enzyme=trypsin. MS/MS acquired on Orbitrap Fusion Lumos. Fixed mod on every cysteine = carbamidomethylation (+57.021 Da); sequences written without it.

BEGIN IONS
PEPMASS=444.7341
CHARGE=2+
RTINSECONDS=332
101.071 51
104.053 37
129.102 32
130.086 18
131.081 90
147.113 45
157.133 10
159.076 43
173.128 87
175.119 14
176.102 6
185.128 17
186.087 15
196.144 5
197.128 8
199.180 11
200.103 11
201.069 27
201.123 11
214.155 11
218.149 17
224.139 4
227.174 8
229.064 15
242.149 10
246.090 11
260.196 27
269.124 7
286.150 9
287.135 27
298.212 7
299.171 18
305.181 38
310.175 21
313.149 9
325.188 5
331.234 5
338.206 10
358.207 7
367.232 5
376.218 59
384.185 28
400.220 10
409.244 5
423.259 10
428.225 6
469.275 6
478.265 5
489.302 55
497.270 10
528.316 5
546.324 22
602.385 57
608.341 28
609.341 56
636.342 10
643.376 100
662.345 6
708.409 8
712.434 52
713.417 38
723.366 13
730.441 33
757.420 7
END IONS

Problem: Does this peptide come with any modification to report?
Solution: No reportable modification.

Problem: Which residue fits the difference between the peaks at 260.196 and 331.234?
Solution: For a gap of 71.038, the match is alanine (A), with residue mass 71.037.

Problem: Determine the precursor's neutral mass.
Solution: It is 887.454 Da, since (m/z − 1.00728) × 2 gives that value.

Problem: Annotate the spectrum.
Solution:
  147.113 y1+
  260.196 y2+
  331.234 y3+
  546.324 y5+
  643.376 y6+
  757.420 y7+
  246.090 b2+
  129.102 y1-H2O+
  130.086 y1-NH3+
  528.316 y5-H2O+
  229.064 b2-NH3+
  269.124 SQA-H2O internal
  287.135 SQA internal
  313.149 PSQ internal
  384.185 PSQA internal
  400.220 SQAL internal
  497.270 PSQAL internal
  101.071 immonium Q
  104.053 immonium M

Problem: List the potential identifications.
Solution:
#1 MNPSQALK	99%

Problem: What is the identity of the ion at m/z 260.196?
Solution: The ion y2+ gives the peak at m/z 260.196; it corresponds to the last 2 residues (LK), charge 1+.

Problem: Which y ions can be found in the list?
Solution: y1, y2, y3, y5, y6 and y7.

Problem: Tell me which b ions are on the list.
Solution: b2.